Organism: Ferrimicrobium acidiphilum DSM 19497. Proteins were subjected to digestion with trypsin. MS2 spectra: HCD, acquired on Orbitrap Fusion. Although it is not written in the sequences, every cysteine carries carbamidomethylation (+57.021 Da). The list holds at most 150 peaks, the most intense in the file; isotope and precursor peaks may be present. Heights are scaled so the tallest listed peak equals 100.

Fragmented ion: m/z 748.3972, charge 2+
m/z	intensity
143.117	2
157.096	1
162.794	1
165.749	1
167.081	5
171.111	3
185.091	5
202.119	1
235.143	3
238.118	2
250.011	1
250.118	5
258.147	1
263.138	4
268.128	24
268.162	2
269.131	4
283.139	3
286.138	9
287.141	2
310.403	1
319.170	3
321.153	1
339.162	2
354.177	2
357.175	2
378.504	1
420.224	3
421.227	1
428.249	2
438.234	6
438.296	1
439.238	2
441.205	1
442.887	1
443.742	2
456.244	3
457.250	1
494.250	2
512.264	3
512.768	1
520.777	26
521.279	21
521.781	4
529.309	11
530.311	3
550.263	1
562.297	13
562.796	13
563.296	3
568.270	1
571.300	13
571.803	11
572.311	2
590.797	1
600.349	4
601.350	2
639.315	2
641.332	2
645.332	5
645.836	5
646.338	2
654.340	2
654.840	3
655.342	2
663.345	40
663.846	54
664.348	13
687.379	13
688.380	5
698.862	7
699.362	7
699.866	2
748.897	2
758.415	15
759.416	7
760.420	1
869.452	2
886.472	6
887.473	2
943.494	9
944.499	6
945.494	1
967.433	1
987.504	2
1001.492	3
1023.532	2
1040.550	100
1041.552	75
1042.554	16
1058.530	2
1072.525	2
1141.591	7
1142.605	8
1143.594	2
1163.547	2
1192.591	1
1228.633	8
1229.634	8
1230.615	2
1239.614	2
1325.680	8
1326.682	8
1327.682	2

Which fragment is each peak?
319.17 (y3+ +GSR) | 529.31 (y5+ +PI) | 600.35 (y6+ +A) | 687.38 (y7+ +S) | 758.42 (y8+ +A) | 886.47 (y9+ +Q) | 443.74 (y9++) | 943.49 (y10+ +G) | 1040.55 (y11+ +P) | 520.78 (y11++) | 1141.59 (y12+ +T) | 571.30 (y12++) | 1228.63 (y13+ +S) | 1325.68 (y14+ +P) | 663.35 (y14++) | 698.86 (y15++ +A) | 171.11 (b2+ +VA) | 268.16 (b3+ +P) | 456.24 (b5+ +ST) | 869.45 (y9-NH3+) | 1023.53 (y11-NH3+) | 512.26 (y11-NH3++) | 562.30 (y12-H2O++) | 654.34 (y14-H2O++) | 438.23 (b5-H2O+) | 143.12 (a2+) | 428.25 (a5+) | 157.10 (internal PS-CO) | 167.08 (internal PS-H2O) | 185.09 (internal PS) | 258.15 (internal IGS) | 268.13 (internal PST-H2O) | 283.14 (internal PGQ) | 286.14 (internal PST) | 354.18 (internal PGQA) | 357.18 (internal APST) | 568.27 (internal PSTPGQ) | 269.13 (internal PST-H2O M+1) | 287.14 (internal PST M+1) | 439.24 (b5-H2O+ M+1) | 457.25 (b5+ M+1) | 512.77 (y11-NH3++ M+1) | 521.28 (y11++ M+1) | 521.78 (y11++ M+2) | 530.31 (y5+ M+1) | 562.80 (y12-H2O++ M+1) | 563.30 (y12-H2O++ M+2) | 571.80 (y12++ M+1) | 601.35 (y6+ M+1) | 654.84 (y14-H2O++ M+1) | 655.34 (y14-H2O++ M+2) | 663.85 (y14++ M+1) | 664.35 (y14++ M+2) | 688.38 (y7+ M+1) | 699.36 (y15++ M+1) | 699.87 (y15++ M+2) | 759.42 (y8+ M+1) | 760.42 (y8+ M+2) | 887.47 (y9+ M+1) | 944.50 (y10+ M+1) | 1041.55 (y11+ M+1) | 1042.55 (y11+ M+2) | 1229.63 (y13+ M+1) | 1326.68 (y14+ M+1) | 1327.68 (y14+ M+2)

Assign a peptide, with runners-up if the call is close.
VAPSTPGQASAPIGSR
Confidence: 99%
Not ruled out: none in contention

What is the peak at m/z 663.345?
The peak at m/z 663.345 belongs to y14++, i.e. the last 14 residues (PSTPGQASAPIGSR), charge 2+.

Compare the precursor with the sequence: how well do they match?
The calculated m/z comes out at 748.3968, for an error of +0.5 ppm.

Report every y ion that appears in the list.
y3, y5, y6, y7, y8, y9, y10, y11, y12, y13, y14 and y15.

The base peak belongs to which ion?
The peak at m/z 1040.550 is assigned to y11+, which represents the last 11 residues (PGQASAPIGSR), charge 1+.